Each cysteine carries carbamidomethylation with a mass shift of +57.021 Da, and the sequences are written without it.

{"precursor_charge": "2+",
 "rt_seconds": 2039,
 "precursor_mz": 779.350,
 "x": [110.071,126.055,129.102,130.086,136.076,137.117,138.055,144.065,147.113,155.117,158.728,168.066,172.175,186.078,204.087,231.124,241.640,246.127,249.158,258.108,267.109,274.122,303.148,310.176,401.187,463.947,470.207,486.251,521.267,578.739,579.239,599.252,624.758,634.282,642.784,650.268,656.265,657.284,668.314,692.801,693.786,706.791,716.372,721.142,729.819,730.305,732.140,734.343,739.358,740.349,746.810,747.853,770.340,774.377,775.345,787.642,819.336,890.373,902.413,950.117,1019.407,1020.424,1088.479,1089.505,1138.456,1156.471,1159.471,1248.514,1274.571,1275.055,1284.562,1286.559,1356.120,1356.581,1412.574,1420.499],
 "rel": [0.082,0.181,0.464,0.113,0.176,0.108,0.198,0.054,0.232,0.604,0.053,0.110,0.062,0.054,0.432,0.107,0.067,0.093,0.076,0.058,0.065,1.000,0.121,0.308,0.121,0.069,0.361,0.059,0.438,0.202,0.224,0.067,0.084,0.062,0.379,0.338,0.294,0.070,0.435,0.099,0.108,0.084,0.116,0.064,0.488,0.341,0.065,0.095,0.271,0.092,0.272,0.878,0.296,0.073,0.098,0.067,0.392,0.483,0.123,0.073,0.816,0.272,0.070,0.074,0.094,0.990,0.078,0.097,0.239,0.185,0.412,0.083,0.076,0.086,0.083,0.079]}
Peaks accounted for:
147.113,y1
310.176,y2
470.207,y3
599.252,y4
656.265,y5
819.336,y6
890.373,y7
1019.407,y8
1156.471,y9
578.739,y9++
1284.562,y10
642.784,y10++
274.122,b2
668.314,b5
739.358,b6
902.413,b7
1088.479,b9
1248.514,b10
624.758,b10++
129.102,y1-H2O
130.086,y1-NH3
1138.456,y9-H2O
634.282,y10-NH3++
521.267,b4-H2O
246.127,a2
770.340,p-H2O++
267.109,internal HE
110.071,immonium H
136.076,immonium Y
579.239,y9++ iso1
Possible sequences: {"[Carbamyl]-VMKHEAYGECYK": 0.99}
Molecular formula: C67H100N18O21S2 | Calculated monoisotopic mass: 1556.6752 Da | Matched intensity: 56% | Backbone bonds with an ion: 10 of 11 | Source protein: Collagen alpha-2(VI) chain (COL6A2, P12110) | Protein positions: 237-248 | Species: Homo sapiens | Measured neutral mass: 1556.685 Da | Residues whose order the peaks leave open: V1-M2

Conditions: Origin (species): Homo sapiens. Protein cleavage by trypsin. For these spectra the fragmentation method was HCD.